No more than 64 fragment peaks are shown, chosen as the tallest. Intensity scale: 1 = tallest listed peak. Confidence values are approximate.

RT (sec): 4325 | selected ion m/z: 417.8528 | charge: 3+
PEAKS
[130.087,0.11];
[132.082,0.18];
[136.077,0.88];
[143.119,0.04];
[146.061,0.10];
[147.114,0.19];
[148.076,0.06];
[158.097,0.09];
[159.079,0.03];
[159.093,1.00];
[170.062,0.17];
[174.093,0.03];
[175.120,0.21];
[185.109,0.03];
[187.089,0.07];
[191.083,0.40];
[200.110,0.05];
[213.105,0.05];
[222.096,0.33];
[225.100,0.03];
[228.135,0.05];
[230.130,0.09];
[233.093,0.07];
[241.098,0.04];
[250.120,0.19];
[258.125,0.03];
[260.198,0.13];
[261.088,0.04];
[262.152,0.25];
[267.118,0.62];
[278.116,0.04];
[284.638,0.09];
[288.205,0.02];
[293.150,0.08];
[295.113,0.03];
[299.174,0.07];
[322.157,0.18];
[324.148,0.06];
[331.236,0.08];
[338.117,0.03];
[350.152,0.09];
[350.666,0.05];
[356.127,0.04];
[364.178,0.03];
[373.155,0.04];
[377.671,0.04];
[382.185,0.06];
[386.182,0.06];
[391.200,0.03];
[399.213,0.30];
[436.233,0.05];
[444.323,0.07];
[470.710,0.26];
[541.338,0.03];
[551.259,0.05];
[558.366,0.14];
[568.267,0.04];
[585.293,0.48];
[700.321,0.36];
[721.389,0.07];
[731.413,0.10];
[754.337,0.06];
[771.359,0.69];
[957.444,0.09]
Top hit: MYWADWHSR
Confidence in the match: confident
Other contenders: none
Formula: C58H74N16O14S
Calculated monoisotopic mass: 1250.5291 Da
Precursor mass error: +5.9 ppm
Order not shown by the fragments: M1-Y2
Fragment ions: Y immonium at 136.077, W immonium at 159.093, y1 at 175.120, y3 2+ at 200.110, internal HS at 225.100, internal WA-CO at 230.130, internal WA at 258.125, y2 at 262.152, a2 at 267.118, y4-NH3 2+ at 284.638, y4 2+ at 293.150, b2 at 295.113, internal YW-CO at 322.157, internal WH at 324.148, internal YW at 350.152, y5 2+ at 350.666, internal WAD at 373.155, y6-NH3 2+ at 377.671, y3-NH3 at 382.185, y6 2+ at 386.182, y3 at 399.213, y7-NH3 2+ at 470.710, y4-NH3 at 568.267, y4 at 585.293, y5 at 700.321, y6-NH3 at 754.337, y6 at 771.359, y7 at 957.444

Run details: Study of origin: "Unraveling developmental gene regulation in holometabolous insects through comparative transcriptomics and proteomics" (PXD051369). Organism(s): Bombyx mori. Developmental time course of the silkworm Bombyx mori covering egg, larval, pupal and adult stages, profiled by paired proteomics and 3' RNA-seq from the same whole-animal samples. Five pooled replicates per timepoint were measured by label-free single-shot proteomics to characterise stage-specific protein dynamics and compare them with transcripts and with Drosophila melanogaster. The sample: material: whole animal; time: egg, freshly laid (white); stage: egg. For digestion, trypsin was used. Instrument: Orbitrap Exploris 480, HCD.